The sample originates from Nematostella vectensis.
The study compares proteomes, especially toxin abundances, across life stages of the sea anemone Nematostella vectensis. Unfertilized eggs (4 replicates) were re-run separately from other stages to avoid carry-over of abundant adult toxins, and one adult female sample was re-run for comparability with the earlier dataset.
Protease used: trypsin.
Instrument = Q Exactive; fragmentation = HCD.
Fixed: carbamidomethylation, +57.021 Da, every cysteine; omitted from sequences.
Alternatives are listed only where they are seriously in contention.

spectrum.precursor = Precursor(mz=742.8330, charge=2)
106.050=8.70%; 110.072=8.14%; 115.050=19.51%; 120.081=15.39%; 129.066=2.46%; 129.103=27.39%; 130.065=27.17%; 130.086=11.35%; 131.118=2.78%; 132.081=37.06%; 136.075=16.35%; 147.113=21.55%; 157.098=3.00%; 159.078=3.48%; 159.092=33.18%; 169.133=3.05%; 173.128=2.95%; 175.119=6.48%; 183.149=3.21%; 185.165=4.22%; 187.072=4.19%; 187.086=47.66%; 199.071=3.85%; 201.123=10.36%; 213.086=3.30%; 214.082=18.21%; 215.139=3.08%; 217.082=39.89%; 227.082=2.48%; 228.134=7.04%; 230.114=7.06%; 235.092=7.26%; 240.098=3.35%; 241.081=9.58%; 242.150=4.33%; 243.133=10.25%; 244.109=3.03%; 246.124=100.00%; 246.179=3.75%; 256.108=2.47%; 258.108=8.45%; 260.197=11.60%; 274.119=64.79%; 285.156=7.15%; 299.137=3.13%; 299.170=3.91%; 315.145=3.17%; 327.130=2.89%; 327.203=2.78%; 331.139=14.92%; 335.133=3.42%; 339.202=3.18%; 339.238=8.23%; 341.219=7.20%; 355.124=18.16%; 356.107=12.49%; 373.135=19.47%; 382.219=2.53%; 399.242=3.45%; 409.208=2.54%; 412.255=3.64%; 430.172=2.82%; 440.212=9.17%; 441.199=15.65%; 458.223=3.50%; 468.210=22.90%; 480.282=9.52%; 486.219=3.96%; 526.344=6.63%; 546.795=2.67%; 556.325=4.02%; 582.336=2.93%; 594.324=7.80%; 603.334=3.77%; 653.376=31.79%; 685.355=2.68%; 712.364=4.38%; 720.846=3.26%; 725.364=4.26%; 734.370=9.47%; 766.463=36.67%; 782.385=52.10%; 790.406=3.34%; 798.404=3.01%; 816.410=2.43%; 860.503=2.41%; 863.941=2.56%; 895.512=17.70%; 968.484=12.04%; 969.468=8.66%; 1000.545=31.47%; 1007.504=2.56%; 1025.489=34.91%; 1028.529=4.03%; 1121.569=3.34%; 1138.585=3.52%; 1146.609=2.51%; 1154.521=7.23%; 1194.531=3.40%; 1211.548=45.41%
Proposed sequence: SWGEGWGMNGYIK
Posterior probability: 99%
Mods: none | Theoretical neutral mass: 1483.6554 Da | Mass error: -2.7 ppm | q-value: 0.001 | Protein match: Cathepsin L (NEMVEDRAFT_v1g180651, A7RPY5) | Location: 293-305
Fragment matches:
| m/z | ion |
|---|---|
| 129.103 | y1-H2O |
| 130.086 | y1-NH3 |
| 136.075 | Y immonium |
| 147.113 | y1 |
| 159.092 | W immonium |
| 246.124 | a2 |
| 256.108 | b2-H2O |
| 260.197 | y2 |
| 274.119 | b2 |
| 331.139 | b3 |
| 335.133 | NGY internal |
| 430.172 | WGEG internal |
| 480.282 | y4 |
| 594.324 | y5 |
| 725.364 | y6 |
| 782.385 | y7 |
| 1025.489 | y9 |
| 1154.521 | y10 |
| 1194.531 | y11-NH3 |
| 1211.548 | y11 |